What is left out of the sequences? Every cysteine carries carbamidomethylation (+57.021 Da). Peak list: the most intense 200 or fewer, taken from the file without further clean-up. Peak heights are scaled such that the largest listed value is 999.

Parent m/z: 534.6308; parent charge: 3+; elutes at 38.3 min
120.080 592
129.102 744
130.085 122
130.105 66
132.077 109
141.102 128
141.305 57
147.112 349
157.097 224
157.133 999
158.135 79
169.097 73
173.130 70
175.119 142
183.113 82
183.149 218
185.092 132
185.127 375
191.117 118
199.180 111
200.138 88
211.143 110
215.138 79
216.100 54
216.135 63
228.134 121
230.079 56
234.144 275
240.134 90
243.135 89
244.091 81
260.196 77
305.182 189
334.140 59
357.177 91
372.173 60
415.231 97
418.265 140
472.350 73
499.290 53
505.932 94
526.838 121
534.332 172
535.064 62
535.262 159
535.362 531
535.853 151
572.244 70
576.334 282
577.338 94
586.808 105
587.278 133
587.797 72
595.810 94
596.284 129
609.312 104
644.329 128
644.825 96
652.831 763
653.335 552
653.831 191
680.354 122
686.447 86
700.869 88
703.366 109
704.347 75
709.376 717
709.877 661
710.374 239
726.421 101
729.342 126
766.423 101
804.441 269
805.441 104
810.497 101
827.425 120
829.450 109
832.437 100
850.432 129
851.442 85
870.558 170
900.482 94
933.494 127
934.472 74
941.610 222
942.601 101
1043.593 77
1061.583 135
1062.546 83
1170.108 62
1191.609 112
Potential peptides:
1. ALINEEKDLSALASK, 0.99
Chemical formula: C69H120N18O25
Theoretical neutral mass: 1600.8672 Da
Mass error: +2.1 ppm
Bond coverage: 10 of 14
Protein match: Vacuolar protein sorting-associated protein 51 homolog (vps-51, O01839)
Location: 362-376
Fragment ions:
m/z 129.102: y1-H2O
m/z 130.085: y1-NH3
m/z 130.105: y1-H2O isotope
m/z 147.112: y1
m/z 157.133: a2
m/z 158.135: a2 isotope
m/z 185.127: b2
m/z 200.138: int IN-CO
m/z 216.135: y2-H2O
m/z 228.134: int IN
m/z 234.144: y2
m/z 244.091: int NE
m/z 305.182: y3
m/z 357.177: int INE
m/z 418.265: y4
m/z 576.334: y6
m/z 577.338: y6 isotope
m/z 586.808: y11-H2O++
m/z 595.810: y11++
m/z 644.329: y12-NH3++
m/z 644.825: y12-NH3++ isotope
m/z 652.831: y12++
m/z 653.335: y12++ isotope
m/z 653.831: y12++ 2nd isotope
m/z 700.869: y13-NH3++
m/z 709.376: y13++
m/z 709.877: y13++ isotope
m/z 710.374: y13++ 2nd isotope
m/z 804.441: y8
m/z 805.441: y8 isotope
m/z 1061.583: y10

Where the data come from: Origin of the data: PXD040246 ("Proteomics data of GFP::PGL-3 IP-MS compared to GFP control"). Source organism: Caenorhabditis elegans. Recorded for this sample: material: embryos; treatment: heat stress (26 °C); extract: GFP-Trap immunoprecipitation. Proteolysis was carried out with trypsin. Mass spectrometer Orbitrap Exploris 480, fragmentation HCD.